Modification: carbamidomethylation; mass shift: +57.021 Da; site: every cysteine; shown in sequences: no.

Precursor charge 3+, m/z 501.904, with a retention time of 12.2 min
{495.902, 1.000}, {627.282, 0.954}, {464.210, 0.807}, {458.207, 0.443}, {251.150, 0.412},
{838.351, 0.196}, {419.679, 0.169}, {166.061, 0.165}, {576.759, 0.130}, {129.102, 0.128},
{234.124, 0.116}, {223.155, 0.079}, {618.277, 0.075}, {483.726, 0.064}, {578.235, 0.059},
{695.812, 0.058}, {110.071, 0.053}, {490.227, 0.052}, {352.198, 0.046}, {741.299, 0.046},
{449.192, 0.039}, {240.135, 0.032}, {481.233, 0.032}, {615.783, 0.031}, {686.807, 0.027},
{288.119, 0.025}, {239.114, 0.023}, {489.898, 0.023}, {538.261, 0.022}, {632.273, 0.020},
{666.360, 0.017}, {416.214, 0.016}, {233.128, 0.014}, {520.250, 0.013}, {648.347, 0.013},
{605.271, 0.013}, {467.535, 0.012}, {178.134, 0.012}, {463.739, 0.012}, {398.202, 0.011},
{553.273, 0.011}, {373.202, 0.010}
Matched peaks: 449.192 is y3, 578.235 is y4, 741.299 is y5, 838.351 is y6, 419.679 is y6++, 483.726 is y7++, 576.759 is y9++, 627.282 is y10++, 695.812 is y11++, 464.210 is y11+++, 251.150 is b2, 352.198 is b3, 538.261 is b5, 666.360 is b6, 463.739 is b8++, 618.277 is y10-H2O++, 686.807 is y11-H2O++, 520.250 is b5-H2O, 648.347 is b6-H2O, 373.202 is b7-H2O++, 223.155 is a2, 495.902 is precursor-H2O+++, 239.114 is int(HT), 288.119 is int(TGE), 416.214 is int(TGEK), 110.071 is imm(H)
Best candidate: IHTGEKPYECNR
How sure: 0.99
Calculated monoisotopic mass: 1502.6936 Da
Explained intensity: 80%
Bonds covered: 8 of 11
Neutral mass: 1502.690 Da
Stretches of unproven order: G4-E5, C10-R12

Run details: Peptide fragmentation: HCD. No biological sample was used; the peptides were synthesised.